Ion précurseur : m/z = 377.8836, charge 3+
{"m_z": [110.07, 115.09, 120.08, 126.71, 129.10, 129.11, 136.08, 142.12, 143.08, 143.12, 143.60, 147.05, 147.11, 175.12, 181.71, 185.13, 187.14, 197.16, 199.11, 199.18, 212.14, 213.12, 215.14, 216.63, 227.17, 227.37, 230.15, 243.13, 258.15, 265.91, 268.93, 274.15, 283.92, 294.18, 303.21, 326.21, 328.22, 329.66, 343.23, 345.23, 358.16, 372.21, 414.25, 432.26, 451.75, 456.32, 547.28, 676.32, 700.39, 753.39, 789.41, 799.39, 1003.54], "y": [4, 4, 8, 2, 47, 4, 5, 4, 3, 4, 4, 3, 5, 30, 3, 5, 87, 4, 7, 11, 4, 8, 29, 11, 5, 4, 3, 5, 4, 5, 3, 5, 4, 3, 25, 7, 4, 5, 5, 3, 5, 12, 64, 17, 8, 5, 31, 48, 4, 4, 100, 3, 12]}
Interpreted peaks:
| m/z | ion |
|---|---|
| 175.12 | y1 |
| 303.21 | y2 |
| 432.26 | y3 |
| 216.63 | y3++ |
| 547.28 | y4 |
| 274.15 | y4++ |
| 676.32 | y5 |
| 789.41 | y6 |
| 451.75 | y7++ |
| 1003.54 | y8 |
| 230.15 | b2 |
| 343.23 | b3 |
| 456.32 | b4 |
| 700.39 | b6 |
| 143.60 | y2-NH3++ |
| 414.25 | y3-H2O |
| 329.66 | y5-H2O++ |
| 212.14 | b2-H2O |
| 213.12 | b2-NH3 |
| 326.21 | b3-NH3 |
| 372.21 | p-NH3+++ |
| 187.14 | internal TI-CO |
| 199.18 | internal IL-CO |
| 215.14 | internal TI |
| 227.17 | internal IL |
| 243.13 | internal LE |
| 258.15 | internal EK |
| 328.22 | internal TIL |
| 358.16 | internal LED |
| 129.11 | Imm-R |
Peptide call: KTILEDEKR
ID confidence: 0.99
Elemental formula: C48H86N14O17
Theoretical neutral mass: 1130.6295 Da
Precursor mass error: -0.5 ppm
Matched intensity: 81%
Backbone bonds with an ion: 8 of 8
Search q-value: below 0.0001
Protein: Low-density lipoprotein receptor (LDLR, P01130)
Protein positions: 596-604
Precursor neutral mass: 1130.629 Da
Order taken from the database: none

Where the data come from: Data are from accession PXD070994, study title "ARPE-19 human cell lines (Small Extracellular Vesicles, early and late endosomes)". This sample is of Homo sapiens origin. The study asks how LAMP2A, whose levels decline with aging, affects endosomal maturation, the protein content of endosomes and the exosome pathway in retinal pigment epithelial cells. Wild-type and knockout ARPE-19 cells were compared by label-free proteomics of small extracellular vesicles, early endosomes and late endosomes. The proteins were cleaved with trypsin. Run on Q Exactive HF.